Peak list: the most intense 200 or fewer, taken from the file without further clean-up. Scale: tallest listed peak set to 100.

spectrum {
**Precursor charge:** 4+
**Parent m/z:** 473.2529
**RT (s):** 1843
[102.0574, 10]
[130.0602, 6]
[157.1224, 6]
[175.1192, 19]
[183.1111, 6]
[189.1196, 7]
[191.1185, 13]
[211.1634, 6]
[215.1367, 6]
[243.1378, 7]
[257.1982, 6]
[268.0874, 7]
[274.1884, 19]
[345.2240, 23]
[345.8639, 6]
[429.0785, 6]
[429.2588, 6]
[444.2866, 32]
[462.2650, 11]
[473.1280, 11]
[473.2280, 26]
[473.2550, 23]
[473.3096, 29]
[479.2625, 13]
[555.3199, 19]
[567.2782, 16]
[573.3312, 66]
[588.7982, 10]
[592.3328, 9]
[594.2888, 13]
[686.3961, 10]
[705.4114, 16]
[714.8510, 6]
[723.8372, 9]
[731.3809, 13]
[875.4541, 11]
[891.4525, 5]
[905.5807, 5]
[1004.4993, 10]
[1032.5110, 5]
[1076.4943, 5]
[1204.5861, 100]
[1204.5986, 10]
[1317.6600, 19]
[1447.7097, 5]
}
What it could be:
  KKENFDLEEAIEVAVR	99%
Chemical formula: C83H136N22O28
Monoisotopic mass: 1888.9894 Da
Precursor error: -3.7 ppm
Backbone bonds with an ion: 10 of 15
Residues the ladder does not order: E3-L7
Assignments: 1204.59 is b10; 573.33 is y5; 444.29 is y4; 345.22 is y3; 473.26 is prec⁴⁺; 175.12 is y1; 274.19 is y2; 1317.66 is b11; 555.32 is y5-H2O; 567.28 is b9²⁺; 594.29 is b10-NH3²⁺; 875.45 is b7; 102.06 is imm E; 1004.50 is b8; 686.40 is y6; 723.84 is b12²⁺; 257.20 is b2; 714.85 is b12-H2O²⁺

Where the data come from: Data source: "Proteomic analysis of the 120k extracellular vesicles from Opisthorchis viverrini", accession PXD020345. Source organism: Opisthorchis viverrini. The study characterises the proteome of purified 120k extracellular vesicles secreted by adult Opisthorchis viverrini liver flukes. The vesicles were split by sequential extraction into surface peptides released by trypsin shaving, intravesicular cargo proteins and membrane proteins. Cargo and membrane proteins were each run on a gel and cut into five slices. Vesicles from adult fluke culture medium purified by ultracentrifugation and an iodixanol gradient; trypsin shaving, sonication cargo release, Triton/SDS membrane solubilisation; in-gel digestion (5 slices); Eksigent nanoLC C18, TripleTOF 6600, positive mode, information-dependent acquisition. Conditions of this sample: material: 120k extracellular vesicles from adult worm excretory/secretory products; medium: RPMI 1640 with 1% glucose; extract: intravesicular cargo proteins (sonication release); fraction: gel slice 5. Cleavage enzyme: trypsin. The measurements were made on TripleTOF 6600.